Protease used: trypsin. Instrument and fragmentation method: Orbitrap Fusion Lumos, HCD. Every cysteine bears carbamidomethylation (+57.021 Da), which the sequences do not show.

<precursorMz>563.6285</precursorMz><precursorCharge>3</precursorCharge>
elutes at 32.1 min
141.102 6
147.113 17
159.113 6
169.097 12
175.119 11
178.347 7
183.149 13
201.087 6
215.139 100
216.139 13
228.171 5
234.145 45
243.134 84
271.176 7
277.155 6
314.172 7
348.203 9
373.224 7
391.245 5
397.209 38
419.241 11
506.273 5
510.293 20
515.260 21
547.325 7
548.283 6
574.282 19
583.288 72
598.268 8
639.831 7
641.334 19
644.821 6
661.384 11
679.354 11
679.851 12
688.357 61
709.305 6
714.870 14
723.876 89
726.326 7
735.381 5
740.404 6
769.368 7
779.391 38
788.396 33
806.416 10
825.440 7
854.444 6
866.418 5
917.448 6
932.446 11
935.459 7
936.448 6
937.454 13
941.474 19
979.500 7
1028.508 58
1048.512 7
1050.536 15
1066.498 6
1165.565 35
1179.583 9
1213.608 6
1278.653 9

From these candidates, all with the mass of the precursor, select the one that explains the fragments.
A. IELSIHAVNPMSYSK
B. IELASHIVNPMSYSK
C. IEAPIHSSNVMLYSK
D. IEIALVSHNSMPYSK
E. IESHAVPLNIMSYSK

Answer: C, IEAPIHSSNVMLYSK. Matched b and y ions: 6 for A, 6 for B, 19 for C, 6 for D and 6 for E.

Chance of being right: 0.99
Fragment annotation:
mz,ion
141.102,int AP-28
147.113,y1
169.097,int AP
201.087,int EA
215.139,a2
234.145,y2
243.134,b2
277.155,int LY
314.172,b3
348.203,int PIH
397.209,y3
419.241,int APIH
510.293,y4
574.282,y10-18^2+
583.288,y10^2+
639.831,y11^2+
641.334,y5
679.354,y12-18^2+
679.851,y12-18^2+ isotope
688.357,y12^2+
714.870,y13-18^2+
723.876,y13^2+
740.404,y6
779.391,y14-18^2+
788.396,y14^2+
854.444,y7
932.446,b9-17
941.474,y8
1028.508,y9
1165.565,y10
1179.583,b11
1278.653,y11